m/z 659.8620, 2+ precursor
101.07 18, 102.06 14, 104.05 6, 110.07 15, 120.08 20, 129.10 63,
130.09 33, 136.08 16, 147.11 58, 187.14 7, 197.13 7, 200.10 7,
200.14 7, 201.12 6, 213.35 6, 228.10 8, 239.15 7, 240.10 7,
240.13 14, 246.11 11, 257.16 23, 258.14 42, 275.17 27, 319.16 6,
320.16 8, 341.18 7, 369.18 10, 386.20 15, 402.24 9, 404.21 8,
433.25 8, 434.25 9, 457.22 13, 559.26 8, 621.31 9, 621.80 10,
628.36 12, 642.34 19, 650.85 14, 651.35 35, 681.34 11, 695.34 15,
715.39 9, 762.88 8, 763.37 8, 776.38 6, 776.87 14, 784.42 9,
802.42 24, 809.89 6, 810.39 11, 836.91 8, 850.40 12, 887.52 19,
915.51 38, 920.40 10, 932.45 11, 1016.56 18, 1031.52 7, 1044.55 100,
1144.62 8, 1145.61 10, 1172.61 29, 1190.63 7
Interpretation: SWRVVSSIEQK
Posterior probability: 0.99
Molecular formula: C58H95N17O18
Calculated monoisotopic mass: 1317.7041 Da
Mass error: +4.1 ppm
Matched intensity: 62%
Measured neutral mass: 1317.709 Da
Specificity: one end was not made by the enzyme
Order taken from the database: S1-V5
Peaks accounted for:
imm(Q): 101.07
imm(E): 102.06
y1-18: 129.10
y1-17: 130.09
y1: 147.11
int. SI: 201.12
y2-18: 257.16
y2-17: 258.14
y2: 275.17
y3-18: 386.20
y3: 404.21
b5: 628.36
prec-18(2+): 650.85
prec-17(2+): 651.35
b6: 715.39
b7-18: 784.42
b7: 802.42
a8: 887.52
b8: 915.51
a9: 1016.56
b9: 1044.55
a10: 1144.62
a10 isotope: 1145.61
b10: 1172.61

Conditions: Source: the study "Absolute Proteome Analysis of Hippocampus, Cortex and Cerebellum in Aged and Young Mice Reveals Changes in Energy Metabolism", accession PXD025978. The sample was taken from Mus musculus. Sample details: strain: C57BL/10J; extract: SDS lysate, MED FASP LysC and trypsin digest. The proteins were cleaved with trypsin. Instrument used: Q Exactive HF. Fragmentation used: HCD.